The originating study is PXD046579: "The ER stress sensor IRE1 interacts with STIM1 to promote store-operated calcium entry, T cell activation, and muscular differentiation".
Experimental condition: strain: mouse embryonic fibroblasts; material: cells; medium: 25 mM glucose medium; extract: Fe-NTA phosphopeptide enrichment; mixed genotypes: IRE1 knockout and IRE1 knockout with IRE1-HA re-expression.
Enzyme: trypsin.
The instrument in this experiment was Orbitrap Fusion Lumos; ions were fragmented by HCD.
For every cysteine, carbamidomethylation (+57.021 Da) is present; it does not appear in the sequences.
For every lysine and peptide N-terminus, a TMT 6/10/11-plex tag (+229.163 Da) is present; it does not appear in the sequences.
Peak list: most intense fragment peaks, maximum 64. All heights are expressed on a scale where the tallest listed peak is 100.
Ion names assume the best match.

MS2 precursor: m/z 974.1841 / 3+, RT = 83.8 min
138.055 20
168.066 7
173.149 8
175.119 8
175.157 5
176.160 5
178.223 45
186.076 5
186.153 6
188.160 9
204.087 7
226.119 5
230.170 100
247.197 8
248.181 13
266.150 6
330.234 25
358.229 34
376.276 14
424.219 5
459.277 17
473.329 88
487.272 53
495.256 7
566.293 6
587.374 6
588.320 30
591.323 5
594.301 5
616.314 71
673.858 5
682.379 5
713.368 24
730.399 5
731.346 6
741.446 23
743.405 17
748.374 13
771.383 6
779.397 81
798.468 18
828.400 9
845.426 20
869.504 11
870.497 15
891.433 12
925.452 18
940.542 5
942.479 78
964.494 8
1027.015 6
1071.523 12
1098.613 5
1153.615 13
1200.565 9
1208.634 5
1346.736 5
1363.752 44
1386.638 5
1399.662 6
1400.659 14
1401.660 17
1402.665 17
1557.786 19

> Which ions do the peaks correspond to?
376.276  y1
473.329  y2
587.374  y3
741.446  y5
798.468  y6
869.504  y7
940.542  y8
1098.613  y10
1363.752  y13
682.379  y13^2
358.229  b1
487.272  b2
616.314  b3
713.368  b4
964.494  b7
1557.786  b12
779.397  b12^2
1346.736  y13-NH3
1208.634  y23-H2O^2
330.234  a1
459.277  a2
588.320  a3
226.119  PQ internal
266.150  PPA internal
424.219  PPASA internal
495.256  PPASAA internal
594.301  PQRPD internal
230.170  intact tag

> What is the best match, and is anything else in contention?
QEEPPPGPQRPDPPASAAAGPGNPK
Confidence: 99%
Close rivals: none found

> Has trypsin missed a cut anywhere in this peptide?
None.